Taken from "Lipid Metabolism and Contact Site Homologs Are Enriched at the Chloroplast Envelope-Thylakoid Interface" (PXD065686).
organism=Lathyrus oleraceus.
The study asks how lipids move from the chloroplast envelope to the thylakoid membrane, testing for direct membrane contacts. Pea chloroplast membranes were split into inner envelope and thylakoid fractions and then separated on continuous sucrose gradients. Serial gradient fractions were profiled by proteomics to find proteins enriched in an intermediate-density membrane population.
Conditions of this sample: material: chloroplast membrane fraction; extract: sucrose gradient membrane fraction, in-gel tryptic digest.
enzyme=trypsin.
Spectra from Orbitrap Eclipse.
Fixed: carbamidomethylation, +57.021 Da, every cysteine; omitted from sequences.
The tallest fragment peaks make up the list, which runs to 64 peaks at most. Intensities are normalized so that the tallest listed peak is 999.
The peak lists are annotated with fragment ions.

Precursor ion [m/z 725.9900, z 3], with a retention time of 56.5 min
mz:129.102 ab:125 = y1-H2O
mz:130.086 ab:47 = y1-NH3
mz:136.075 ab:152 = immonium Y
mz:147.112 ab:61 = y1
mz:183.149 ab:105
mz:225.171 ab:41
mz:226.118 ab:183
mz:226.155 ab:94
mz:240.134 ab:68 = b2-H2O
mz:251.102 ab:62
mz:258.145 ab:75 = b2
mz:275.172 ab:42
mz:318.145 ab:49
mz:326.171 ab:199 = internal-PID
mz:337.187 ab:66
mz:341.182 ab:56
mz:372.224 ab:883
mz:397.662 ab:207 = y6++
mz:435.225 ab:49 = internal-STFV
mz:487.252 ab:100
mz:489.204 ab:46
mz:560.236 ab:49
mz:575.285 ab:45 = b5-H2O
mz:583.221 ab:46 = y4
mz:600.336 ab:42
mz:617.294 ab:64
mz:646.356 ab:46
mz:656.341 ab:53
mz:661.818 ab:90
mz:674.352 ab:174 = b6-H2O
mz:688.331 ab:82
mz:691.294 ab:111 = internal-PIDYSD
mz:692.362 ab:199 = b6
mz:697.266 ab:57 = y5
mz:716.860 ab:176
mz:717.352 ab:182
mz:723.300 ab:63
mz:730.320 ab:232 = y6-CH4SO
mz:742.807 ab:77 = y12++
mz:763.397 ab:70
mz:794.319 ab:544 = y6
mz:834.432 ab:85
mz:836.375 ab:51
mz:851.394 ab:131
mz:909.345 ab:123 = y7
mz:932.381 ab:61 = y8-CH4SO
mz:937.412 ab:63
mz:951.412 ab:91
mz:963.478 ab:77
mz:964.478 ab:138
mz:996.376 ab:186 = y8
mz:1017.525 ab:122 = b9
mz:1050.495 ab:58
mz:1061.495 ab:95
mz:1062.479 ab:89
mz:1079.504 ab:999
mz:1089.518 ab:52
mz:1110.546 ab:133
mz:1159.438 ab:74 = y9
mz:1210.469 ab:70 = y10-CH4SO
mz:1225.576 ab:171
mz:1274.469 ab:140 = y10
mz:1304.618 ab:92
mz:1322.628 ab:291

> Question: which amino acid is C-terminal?
The residue is lysine (K).

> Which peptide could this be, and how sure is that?
EKSTFVPIDYSDPNCM(ox)EK
Est. probability: 0.99
Likely also present: KPDFEAYIDPQK (2+), giving b2 at 226.155 | y2 at 275.172 | b3 at 341.182 | y3 at 372.224 | y4 at 487.252 | y5 at 600.336 | b5 at 617.294 | b6 at 688.331 | y6 at 763.397 | y7 at 834.432 | b7 at 851.394 | y8 at 963.478 | b8 at 964.478 | b9 at 1079.504 | y9 at 1110.546 | y10 at 1225.576 | b11 at 1304.618 | y11 at 1322.628